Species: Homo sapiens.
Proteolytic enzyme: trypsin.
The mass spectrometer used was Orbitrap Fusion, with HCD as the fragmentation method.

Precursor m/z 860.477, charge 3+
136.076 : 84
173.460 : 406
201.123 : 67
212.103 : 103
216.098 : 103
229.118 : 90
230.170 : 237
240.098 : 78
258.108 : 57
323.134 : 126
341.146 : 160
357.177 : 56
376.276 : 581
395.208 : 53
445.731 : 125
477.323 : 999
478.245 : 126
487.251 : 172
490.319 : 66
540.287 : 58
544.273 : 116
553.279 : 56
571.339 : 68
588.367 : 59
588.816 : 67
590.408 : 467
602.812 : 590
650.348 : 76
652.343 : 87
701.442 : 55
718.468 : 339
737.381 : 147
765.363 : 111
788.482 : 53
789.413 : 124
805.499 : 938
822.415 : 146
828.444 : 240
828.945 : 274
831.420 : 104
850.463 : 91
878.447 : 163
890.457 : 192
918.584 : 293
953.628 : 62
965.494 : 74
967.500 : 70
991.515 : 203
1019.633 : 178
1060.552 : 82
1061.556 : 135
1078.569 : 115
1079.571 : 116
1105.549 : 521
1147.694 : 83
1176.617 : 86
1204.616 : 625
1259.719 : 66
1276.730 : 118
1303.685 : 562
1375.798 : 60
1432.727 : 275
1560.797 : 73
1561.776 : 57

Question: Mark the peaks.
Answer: 201.123 is internal LS, 216.098 is internal TN, 229.118 is internal VE, 230.170 is tag ion, 240.098 is internal EQ-H2O, 258.108 is internal EQ, 357.177 is internal VEQ, 376.276 is y1, 477.323 is y2, 571.339 is b3, 590.408 is y3, 701.442 is y4-NH3, 718.468 is y4, 789.413 is b4, 805.499 is y5, 890.457 is b5, 918.584 is y6, 1019.633 is y7, 1060.552 is y16-NH3++, 1105.549 is b7, 1147.694 is y8, 1176.617 is a8, 1204.616 is b8, 1276.730 is y9, 1303.685 is b9, 1375.798 is y10, 1432.727 is b10, 1560.797 is b11

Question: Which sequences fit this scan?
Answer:
- [+229.1629]-VNQW[+31.9898]TTNVVEQTLSQLTK[+229.1629]	90%

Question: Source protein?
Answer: Dynein light chain Tctex-type 1 (DYNLT1, P63172), residues 39 to 56.

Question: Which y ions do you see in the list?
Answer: y1, y2, y3, y4, y5, y6, y7, y8, y9 and y10.